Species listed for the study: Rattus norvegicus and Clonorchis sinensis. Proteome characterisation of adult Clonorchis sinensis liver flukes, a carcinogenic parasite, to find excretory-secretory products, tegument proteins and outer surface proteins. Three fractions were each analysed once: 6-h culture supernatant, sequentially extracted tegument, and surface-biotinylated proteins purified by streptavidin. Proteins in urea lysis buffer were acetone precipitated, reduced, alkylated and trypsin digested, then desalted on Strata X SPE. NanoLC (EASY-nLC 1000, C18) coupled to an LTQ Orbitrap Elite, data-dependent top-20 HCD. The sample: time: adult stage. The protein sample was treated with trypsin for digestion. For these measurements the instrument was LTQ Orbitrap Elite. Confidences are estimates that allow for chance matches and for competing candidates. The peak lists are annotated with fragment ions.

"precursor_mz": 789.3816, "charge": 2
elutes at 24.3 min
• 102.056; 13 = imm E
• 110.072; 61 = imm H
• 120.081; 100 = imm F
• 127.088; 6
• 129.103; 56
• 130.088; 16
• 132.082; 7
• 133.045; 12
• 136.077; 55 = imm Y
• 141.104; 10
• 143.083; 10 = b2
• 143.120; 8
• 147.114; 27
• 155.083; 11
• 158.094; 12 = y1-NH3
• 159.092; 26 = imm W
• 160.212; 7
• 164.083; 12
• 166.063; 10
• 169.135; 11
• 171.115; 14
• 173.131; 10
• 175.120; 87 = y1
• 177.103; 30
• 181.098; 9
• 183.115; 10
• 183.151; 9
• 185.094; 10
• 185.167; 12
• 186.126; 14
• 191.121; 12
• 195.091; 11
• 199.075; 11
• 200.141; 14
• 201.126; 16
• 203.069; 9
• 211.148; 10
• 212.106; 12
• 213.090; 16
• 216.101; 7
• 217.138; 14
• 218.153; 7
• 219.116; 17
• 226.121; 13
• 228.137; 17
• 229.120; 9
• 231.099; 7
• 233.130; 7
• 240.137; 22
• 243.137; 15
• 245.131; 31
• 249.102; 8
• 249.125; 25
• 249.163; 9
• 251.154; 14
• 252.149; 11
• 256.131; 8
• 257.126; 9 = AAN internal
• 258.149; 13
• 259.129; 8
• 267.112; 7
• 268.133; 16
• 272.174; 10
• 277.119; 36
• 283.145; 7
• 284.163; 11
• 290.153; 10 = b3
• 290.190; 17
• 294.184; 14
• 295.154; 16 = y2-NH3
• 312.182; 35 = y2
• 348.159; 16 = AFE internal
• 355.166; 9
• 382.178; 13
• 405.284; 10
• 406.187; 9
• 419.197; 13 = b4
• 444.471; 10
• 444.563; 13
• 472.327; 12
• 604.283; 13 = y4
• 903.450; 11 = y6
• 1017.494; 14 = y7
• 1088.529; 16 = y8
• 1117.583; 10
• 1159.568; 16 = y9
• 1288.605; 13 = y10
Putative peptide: AAFEAANIWYEHR
Reliability: secure
Other possibilities: n/a
Chemical formula: C73H100N20O20